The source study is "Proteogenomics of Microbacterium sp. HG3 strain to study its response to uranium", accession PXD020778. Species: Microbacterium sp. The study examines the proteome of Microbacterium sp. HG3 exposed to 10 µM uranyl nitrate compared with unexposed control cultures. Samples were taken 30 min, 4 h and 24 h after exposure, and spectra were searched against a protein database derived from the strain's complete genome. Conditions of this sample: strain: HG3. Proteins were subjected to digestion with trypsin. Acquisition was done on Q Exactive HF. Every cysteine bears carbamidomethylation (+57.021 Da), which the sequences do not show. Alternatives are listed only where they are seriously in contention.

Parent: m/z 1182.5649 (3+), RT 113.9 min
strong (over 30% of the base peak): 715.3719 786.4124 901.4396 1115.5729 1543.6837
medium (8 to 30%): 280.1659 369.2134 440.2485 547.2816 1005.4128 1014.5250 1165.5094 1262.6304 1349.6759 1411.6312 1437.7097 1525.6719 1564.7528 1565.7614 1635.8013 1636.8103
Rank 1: GTESGLSGGGGYAAFVMPTVAAGASSFTLDAPAGSLDR
Probability correct: 90%
Could also be: nothing close
Modifications: none
Elemental formula: C153H237N41O54S
Theoretical neutral mass: 3544.6780 Da
Cleavages seen: 12 of 37
Precursor neutral mass: 3544.673 Da
Peak assignments:
369.2134  internal-PTVA
440.2485  internal-PTVAA
547.2816  y5
715.3719  y7
786.4124  y8
901.4396  y9
1005.4128  b12-H2O
1014.5250  y10
1115.5729  y11
1165.5094  b14
1262.6304  y12
1349.6759  y13
1411.6312  b16
1564.7528  y16
1565.7614  y16 M+1
1635.8013  y17
1636.8103  y17 M+1